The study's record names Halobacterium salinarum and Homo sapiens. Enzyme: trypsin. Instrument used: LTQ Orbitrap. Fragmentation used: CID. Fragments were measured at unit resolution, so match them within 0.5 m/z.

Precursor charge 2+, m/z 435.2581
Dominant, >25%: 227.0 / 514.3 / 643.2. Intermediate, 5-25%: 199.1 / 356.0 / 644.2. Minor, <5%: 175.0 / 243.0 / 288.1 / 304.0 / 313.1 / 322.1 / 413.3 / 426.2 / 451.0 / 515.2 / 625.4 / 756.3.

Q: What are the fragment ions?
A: y1+ (175.0); y2+ (304.0); y4+ (514.3); y5+ (643.2); y5++ (322.1); y6+ (756.3); b2+ (227.0); b3+ (356.0); a2+ (199.1); precursor-H2O++ (426.2); y4+ isotope (515.2); y5+ isotope (644.2)

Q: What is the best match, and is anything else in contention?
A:
1. LLEPLER	firm, 99%

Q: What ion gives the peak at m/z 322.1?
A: Peak at m/z 322.1, assigned y5++: the last 5 residues (EPLER), charge 2+.